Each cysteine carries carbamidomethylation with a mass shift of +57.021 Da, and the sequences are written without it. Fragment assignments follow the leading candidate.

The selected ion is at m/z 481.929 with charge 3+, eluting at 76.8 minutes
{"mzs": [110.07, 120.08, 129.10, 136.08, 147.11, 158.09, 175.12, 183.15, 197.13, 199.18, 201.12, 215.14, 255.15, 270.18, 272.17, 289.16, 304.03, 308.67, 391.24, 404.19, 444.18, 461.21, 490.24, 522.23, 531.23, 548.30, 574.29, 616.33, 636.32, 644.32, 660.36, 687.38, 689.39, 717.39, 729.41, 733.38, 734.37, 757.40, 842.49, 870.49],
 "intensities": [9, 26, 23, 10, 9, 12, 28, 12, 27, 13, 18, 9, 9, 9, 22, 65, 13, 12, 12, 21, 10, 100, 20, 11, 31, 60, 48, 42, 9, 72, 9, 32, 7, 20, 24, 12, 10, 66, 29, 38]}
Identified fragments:
mz,ion
158.09,y1-NH3
175.12,y1
289.16,y3
404.19,y4
444.18,y5-NH3
461.21,y5
531.23,b4
574.29,y6
616.33,a5
644.32,b5
687.38,y7
729.41,a6
757.40,b6
842.49,a7
870.49,b7
Candidates:
1. MRENILIIGN(deam)GGR, probability 0.99
Chemical formula: C60H106N20O19S; Monoisotopic mass: 1442.7664 Da; Explained intensity: 61%; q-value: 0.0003; Protein match: Phosphoribosylamine--glycine ligase (purD, A0AAI8QGD7); Position in protein: 1-13; Taxon: Helicobacter cinaedi; Measured neutral mass: 1442.765 Da

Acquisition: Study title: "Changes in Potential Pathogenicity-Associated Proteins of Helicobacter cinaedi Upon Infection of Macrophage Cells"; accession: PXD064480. The biological source of the sample is Helicobacter cinaedi CCUG 18818 = ATCC BAA-847. Cleaved with trypsin. The measurements were made on Q Exactive HF.